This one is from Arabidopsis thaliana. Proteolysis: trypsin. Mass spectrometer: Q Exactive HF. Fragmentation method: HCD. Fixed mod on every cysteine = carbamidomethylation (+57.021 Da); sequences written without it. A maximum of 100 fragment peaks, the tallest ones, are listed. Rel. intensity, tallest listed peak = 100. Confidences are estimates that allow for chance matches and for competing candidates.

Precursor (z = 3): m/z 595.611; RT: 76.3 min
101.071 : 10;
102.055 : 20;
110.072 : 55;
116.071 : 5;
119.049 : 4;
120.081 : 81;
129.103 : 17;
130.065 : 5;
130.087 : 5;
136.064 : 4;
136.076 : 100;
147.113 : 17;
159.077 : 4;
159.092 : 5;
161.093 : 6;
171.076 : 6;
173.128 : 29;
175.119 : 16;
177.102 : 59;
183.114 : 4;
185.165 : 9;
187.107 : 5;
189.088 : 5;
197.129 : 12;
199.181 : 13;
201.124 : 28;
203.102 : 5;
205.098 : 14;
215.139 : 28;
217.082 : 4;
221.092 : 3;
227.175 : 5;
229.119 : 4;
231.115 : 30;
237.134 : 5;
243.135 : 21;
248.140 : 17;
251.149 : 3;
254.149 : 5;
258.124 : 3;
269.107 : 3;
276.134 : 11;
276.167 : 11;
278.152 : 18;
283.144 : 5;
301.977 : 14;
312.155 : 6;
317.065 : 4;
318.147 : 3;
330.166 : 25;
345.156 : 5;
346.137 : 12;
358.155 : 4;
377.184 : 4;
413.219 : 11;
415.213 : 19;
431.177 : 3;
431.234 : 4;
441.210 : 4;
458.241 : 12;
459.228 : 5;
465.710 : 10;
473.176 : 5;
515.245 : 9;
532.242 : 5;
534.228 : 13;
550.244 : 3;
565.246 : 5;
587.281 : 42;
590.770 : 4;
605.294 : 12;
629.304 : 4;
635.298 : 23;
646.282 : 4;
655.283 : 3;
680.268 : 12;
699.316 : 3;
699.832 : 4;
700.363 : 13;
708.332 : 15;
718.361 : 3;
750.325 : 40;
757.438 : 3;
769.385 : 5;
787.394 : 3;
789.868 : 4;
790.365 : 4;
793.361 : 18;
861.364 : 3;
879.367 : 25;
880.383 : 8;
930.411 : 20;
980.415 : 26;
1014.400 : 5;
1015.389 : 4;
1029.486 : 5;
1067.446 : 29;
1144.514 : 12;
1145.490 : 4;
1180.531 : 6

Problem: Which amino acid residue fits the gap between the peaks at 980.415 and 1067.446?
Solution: Here the gap is 87.031, a match for serine (S) with its residue mass of 87.032.

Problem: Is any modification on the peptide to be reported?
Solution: Yes. To report: deamidation on N10.

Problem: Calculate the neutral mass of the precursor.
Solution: 1783.811 Da [(m/z − 1.00728) × 3].

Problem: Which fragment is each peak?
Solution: a1 101.071, imm. E 102.055, imm. H 110.072, imm. F 120.081, y1-H2O 129.103, y1-NH3 130.087, imm. Y 136.076, y1 147.113, int(ST-CO) 161.093, int(ST-H2O) 171.076, int(SL-CO) 173.128, int(SL-H2O) 183.114, int(ST) 189.088, int(SL) 201.124, int(LE-CO) 215.139, int(GY) 221.092, int(LE) 243.135, a2 248.140, b2-H2O 258.124, int(HM) 269.107, b2 276.134, y2 278.152, int(SLE-H2O) 312.155, int(SLE) 330.166, b3-H2O 345.156, b3-NH3 346.137, y3 415.213, b4-H2O 458.241, b4-NH3 459.228, int(N[Deamidated]GYH) 473.176, y9^2 534.228, b5-H2O 587.281, y10^2 590.770, b5 605.294, y5 635.298, y11-H2O^2 646.282, b6-H2O 700.363, y6 750.325, b7-H2O 787.394, y7-H2O 861.364, y7 879.367, y8 980.415, y9 1067.446, y10 1180.531

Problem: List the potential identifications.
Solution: QFSLEISTEN[Deamidated]GYHMK
Chance of being right: 0.99